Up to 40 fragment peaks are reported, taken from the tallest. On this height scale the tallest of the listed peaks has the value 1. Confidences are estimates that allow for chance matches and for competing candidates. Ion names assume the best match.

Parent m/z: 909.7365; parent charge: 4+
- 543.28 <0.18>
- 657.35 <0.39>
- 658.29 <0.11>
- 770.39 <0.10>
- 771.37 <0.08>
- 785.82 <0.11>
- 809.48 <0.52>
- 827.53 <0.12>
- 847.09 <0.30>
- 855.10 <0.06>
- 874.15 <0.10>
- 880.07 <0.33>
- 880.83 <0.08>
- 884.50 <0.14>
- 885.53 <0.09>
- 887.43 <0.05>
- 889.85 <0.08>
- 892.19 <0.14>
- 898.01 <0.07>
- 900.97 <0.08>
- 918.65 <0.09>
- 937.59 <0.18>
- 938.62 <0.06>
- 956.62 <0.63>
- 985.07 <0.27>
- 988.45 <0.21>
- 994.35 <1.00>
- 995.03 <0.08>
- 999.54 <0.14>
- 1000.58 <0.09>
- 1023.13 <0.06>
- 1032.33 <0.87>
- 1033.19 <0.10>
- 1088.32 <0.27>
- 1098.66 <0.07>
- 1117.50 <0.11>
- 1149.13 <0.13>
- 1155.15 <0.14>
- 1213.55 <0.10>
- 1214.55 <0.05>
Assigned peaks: 543.28 [y5], 657.35 [y6], 827.53 [y8], 884.50 [y9], 999.54 [y10], 1098.66 [y11], 1213.55 [b19(2+)], 847.09 [b20(3+)], 880.07 [b21(3+)], 770.39 [y7 or a5], 809.48 [b19(3+) or y8-H2O], 658.29 [y6 isotope], 885.53 [y9 isotope], 1000.58 [y10 isotope]
Suggested sequence: (+229.16)-QAHTMDPQLRLLLEVSYEAIVDGGINPASLR [very likely, 90%]
Molecular formula: C157[13C]4H264N43[15N]O49S | Calculated monoisotopic mass: 3634.9344 Da | Error: -4.8 ppm | Intensity explained: 34% | Bonds covered: 7 of 30 | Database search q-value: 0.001 | Protein: Fatty acid synthase (Fasn, P12785) | Location: 71-101 | Observed mass: 3634.917 Da

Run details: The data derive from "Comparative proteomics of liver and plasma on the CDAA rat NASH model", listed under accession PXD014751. This sample is of Rattus norvegicus origin. Conditions of this sample: strain: Han Wistar (RjHan:WI); time: 12 weeks on diet; diet: CDAA and CSAA animals mixed in one TMT plex. The peptides result from digestion with trypsin. Instrument: Orbitrap Fusion Lumos (fragmentation by CID). Expect fragment mass errors of up to 0.5 m/z.